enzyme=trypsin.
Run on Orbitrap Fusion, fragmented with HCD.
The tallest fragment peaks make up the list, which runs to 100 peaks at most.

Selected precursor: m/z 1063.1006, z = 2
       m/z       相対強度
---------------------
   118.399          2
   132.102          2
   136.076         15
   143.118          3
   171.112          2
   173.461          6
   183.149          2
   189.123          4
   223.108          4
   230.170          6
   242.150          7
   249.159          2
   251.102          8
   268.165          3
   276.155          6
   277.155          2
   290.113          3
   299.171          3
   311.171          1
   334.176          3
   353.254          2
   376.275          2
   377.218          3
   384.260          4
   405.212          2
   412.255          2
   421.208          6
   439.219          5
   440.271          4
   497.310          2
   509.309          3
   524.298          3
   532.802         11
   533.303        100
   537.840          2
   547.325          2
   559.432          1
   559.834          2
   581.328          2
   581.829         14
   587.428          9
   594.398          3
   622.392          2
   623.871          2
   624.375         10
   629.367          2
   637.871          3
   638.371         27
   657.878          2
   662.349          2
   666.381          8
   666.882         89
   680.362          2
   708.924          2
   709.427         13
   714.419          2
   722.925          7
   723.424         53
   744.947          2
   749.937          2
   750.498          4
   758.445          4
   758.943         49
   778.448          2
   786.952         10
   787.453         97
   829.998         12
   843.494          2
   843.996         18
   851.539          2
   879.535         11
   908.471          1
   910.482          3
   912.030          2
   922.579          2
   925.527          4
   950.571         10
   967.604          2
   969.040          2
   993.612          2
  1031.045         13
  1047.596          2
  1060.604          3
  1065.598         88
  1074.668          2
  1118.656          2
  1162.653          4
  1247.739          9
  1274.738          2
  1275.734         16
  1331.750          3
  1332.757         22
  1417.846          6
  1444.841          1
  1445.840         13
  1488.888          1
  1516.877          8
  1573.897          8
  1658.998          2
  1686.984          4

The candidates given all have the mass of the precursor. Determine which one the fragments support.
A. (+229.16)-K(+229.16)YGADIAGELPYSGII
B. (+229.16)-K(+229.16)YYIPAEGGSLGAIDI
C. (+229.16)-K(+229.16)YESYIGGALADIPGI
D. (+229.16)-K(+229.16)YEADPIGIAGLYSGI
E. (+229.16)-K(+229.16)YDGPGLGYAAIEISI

D, namely (+229.16)-K(+229.16)YEADPIGIAGLYSGI.

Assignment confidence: 99%
Fragment matches: 132.102 (y1), 189.123 (y2), 276.155 (y3), 439.219 (y4), 680.362 (y7), 1060.604 (y11), 587.428 (b1), 750.498 (b2), 879.535 (b3), 950.571 (b4), 1065.598 (b5), 1162.653 (b6), 1275.734 (b7), 1332.757 (b8), 666.882 (b8^2+), 1445.840 (b9), 723.424 (b9^2+), 1516.877 (b10), 758.943 (b10^2+), 1573.897 (b11), 787.453 (b11^2+), 1686.984 (b12), 843.996 (b12^2+), 925.527 (b13^2+), 969.040 (b14^2+), 171.112 (y2-H2O), 421.208 (y4-H2O), 662.349 (y7-H2O), 1047.596 (b5-H2O), 657.878 (b8-H2O^2+), 714.419 (b9-H2O^2+), 749.937 (b10-H2O^2+), 778.448 (b11-H2O^2+), 559.432 (a1), 851.539 (a3), 922.579 (a4), 1247.739 (a7), 1417.846 (a9), 1488.888 (a10), 1658.998 (a12), 223.108 (int YS-CO), 242.150 (int GIA), 249.159 (int LY-CO), 251.102 (int YS), 268.165 (int PIG), 277.155 (int LY), 299.171 (int GIAG), 334.176 (int GLY), 405.212 (int AGLY), 509.309 (int PIGIAG), 136.076 (imm Y), 230.170 (cleaved tag)